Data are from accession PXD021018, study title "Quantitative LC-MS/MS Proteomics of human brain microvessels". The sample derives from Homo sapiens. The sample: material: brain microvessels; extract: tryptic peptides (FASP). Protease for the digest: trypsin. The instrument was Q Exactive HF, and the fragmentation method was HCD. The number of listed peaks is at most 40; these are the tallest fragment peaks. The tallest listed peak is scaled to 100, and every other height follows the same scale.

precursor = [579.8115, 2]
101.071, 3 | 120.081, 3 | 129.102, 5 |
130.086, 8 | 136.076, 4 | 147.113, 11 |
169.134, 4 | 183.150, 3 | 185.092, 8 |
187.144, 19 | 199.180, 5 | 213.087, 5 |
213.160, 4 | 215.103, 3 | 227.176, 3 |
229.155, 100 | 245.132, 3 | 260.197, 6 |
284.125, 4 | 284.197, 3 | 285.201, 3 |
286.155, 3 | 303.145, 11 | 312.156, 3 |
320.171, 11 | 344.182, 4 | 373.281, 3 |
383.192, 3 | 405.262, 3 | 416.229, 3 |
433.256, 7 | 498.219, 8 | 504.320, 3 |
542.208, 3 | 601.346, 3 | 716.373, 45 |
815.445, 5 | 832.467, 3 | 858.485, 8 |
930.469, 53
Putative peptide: YRIPADVDPL
Confidence in the match: 0.99
PTMs: none | Calculated monoisotopic mass: 1157.6081 Da | Mass error: +0.3 ppm | Intensity explained: 73% | Bond coverage: 6 of 9 | Protein's organism: Homo sapiens | Specificity: one end was not made by the enzyme | Residues the ladder does not order: Y1-R2, P4-A5, P9-L10
Identified fragments:
101.071, 3 <none> | 120.081, 3 <none> | 129.102, 5 <none> |
130.086, 8 <none> | 136.076, 4 <immonium Y> | 147.113, 11 <none> |
169.134, 4 <none> | 183.150, 3 <none> | 185.092, 8 <internal DP-CO> |
187.144, 19 <none> | 199.180, 5 <none> | 213.087, 5 <internal DP> |
213.160, 4 <none> | 215.103, 3 <internal DV> | 227.176, 3 <none> |
229.155, 100 <y2> | 245.132, 3 <none> | 260.197, 6 <none> |
284.125, 4 <internal PAD> | 284.197, 3 <none> | 285.201, 3 <none> |
286.155, 3 <none> | 303.145, 11 <b2-NH3> | 312.156, 3 <internal VDP> |
320.171, 11 <b2> | 344.182, 4 <y3> | 373.281, 3 <none> |
383.192, 3 <internal PADV> | 405.262, 3 <a3> | 416.229, 3 <b3-NH3> |
433.256, 7 <b3> | 498.219, 8 <internal PADVD> | 504.320, 3 <none> |
542.208, 3 <none> | 601.346, 3 <b5> | 716.373, 45 <b6> |
815.445, 5 <b7> | 832.467, 3 <none> | 858.485, 8 <none> |
930.469, 53 <b8>